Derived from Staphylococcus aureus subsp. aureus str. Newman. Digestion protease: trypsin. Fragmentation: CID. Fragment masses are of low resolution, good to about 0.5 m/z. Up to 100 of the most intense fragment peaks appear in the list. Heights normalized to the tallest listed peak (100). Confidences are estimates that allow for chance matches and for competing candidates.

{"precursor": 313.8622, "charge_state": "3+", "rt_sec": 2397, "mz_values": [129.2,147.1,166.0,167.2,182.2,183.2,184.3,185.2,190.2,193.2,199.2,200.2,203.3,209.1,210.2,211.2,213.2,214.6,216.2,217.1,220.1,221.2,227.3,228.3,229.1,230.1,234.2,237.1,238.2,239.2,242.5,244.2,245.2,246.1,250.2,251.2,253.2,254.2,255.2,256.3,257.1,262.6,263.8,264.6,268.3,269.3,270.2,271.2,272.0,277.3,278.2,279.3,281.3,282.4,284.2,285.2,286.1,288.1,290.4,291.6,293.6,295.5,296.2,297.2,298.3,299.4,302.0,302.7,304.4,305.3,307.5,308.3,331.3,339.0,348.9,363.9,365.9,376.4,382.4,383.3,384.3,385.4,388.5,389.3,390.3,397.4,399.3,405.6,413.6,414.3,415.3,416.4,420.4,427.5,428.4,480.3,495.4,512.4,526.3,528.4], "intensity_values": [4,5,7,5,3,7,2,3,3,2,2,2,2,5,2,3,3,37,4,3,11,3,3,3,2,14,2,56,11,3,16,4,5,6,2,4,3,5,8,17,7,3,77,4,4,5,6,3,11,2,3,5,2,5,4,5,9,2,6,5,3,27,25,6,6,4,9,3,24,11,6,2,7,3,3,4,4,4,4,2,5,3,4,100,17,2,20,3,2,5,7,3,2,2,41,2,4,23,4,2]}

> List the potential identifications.
KGVNLPGVR (85%)

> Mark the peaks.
{"y3+ +GVR": 331.3, "y4+ +P": 428.4, "y4++": 214.6, "b3+ +KGV": 285.2, "b4+ +N": 399.3, "b5+ +L": 512.4, "b6-H2O++": 296.2}

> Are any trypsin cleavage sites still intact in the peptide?
It contains 1, located after K1.

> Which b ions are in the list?
b3, b4 and b5.